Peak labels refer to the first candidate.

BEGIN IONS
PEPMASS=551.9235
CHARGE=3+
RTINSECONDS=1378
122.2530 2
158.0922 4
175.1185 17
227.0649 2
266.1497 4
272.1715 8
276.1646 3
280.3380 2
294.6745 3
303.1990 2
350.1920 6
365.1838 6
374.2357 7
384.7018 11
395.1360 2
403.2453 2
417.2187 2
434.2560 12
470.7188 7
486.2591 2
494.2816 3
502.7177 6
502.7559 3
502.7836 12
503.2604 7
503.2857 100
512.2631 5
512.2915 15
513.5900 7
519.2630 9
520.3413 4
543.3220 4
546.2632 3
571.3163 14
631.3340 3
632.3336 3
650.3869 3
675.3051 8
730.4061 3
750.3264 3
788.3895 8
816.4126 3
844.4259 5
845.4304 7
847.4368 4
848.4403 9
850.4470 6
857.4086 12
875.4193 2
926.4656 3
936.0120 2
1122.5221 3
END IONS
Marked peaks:
y1-NH3	158.0922
y1	175.1185
b3^2	350.1920
b4-H3PO4^2	384.7018
y3	417.2187
b1	434.2560
p-H3PO4^3	519.2630
a2	543.3220
y4	546.2632
b2	571.3163
y5	675.3051
y6	788.3895
y7-H3PO4	857.4086
y9-H3PO4	1122.5221
Top candidate: [+304.2071]-EHQS[+79.9663]LEENQR [near certain]
Monoisotopic mass: 1652.7480 Da
Error: +0.4 ppm
From protein: Ubiquitin carboxyl-terminal hydrolase 1 (USP1, O94782)
Location: 289-298
Residues whose order the peaks leave open: N8-Q9

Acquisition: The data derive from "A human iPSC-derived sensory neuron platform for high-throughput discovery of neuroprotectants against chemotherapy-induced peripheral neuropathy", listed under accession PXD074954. The sample material stems from Homo sapiens. SDS lysis, reduction/alkylation, methanol/chloroform precipitation, Lys-C/trypsin digestion, Fe-NTA phosphopeptide enrichment, TMTpro 18plex labelling, high-pH reversed-phase fractionation into 24 fractions, LC-MS/MS on Orbitrap Ascend. Sample details: run type: fraction series; extract: Fe-NTA phosphopeptide enrichment; fraction: 17. The sample was digested using trypsin. The instrument in this experiment was Orbitrap Ascend; ions were fragmented by HCD.